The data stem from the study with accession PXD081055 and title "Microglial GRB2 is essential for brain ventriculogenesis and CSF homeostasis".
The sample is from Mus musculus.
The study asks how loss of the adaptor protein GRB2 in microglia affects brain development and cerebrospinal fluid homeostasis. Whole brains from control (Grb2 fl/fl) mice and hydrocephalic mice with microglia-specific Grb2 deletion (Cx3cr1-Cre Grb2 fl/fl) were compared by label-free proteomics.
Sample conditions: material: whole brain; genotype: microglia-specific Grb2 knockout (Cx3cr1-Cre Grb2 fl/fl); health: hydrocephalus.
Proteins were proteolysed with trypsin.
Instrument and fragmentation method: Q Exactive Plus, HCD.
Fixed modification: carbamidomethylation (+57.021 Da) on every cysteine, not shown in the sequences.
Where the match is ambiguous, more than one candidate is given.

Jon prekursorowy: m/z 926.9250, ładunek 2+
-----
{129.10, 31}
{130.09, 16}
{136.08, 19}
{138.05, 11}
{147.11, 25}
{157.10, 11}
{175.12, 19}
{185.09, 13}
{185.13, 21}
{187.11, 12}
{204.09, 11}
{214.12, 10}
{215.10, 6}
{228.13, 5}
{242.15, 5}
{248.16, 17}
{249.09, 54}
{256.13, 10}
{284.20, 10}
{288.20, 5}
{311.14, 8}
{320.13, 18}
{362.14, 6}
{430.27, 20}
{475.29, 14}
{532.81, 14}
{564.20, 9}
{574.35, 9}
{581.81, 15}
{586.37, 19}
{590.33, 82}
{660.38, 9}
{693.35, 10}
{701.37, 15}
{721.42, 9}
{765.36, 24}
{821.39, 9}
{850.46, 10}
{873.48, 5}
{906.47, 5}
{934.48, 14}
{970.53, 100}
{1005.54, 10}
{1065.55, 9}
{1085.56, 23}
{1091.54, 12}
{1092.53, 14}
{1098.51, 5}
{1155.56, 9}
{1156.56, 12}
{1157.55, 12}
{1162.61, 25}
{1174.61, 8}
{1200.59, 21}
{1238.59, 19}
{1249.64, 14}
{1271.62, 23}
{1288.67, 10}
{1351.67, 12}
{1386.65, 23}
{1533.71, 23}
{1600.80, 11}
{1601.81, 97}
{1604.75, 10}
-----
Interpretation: M(+15.99)TAFDADDPATDNALLR (99%)
Modifications: oxidation on M1 | Chemical formula: C77H121N21O30S | Monoisotopic mass: 1851.8309 Da | Matched intensity: 32% | Backbone bonds with an ion: 11 of 16 | Precursor neutral mass: 1851.835 Da
Fragment matches:
-----
{129.10, 31} ?
{130.09, 16} ?
{136.08, 19} ?
{138.05, 11} ?
{147.11, 25} ?
{157.10, 11} ?
{175.12, 19} y1
{185.09, 13} b2-CH4SO
{185.13, 21} ?
{187.11, 12} ?
{204.09, 11} ?
{214.12, 10} ?
{215.10, 6} ?
{228.13, 5} ?
{242.15, 5} ?
{248.16, 17} ?
{249.09, 54} b2
{256.13, 10} b3-CH4SO
{284.20, 10} ?
{288.20, 5} y2
{311.14, 8} ?
{320.13, 18} b3
{362.14, 6} ?
{430.27, 20} ?
{475.29, 14} ?
{532.81, 14} ?
{564.20, 9} ?
{574.35, 9} ?
{581.81, 15} ?
{586.37, 19} y5
{590.33, 82} ?
{660.38, 9} ?
{693.35, 10} ?
{701.37, 15} ?
{721.42, 9} ?
{765.36, 24} ?
{821.39, 9} ?
{850.46, 10} ?
{873.48, 5} y8
{906.47, 5} ?
{934.48, 14} ?
{970.53, 100} y9
{1005.54, 10} ?
{1065.55, 9} ?
{1085.56, 23} y10
{1091.54, 12} ?
{1092.53, 14} ?
{1098.51, 5} ?
{1155.56, 9} ?
{1156.56, 12} ?
{1157.55, 12} ?
{1162.61, 25} ?
{1174.61, 8} ?
{1200.59, 21} y11
{1238.59, 19} ?
{1249.64, 14} ?
{1271.62, 23} y12
{1288.67, 10} ?
{1351.67, 12} ?
{1386.65, 23} y13
{1533.71, 23} y14
{1600.80, 11} ?
{1601.81, 97} ?
{1604.75, 10} y15
-----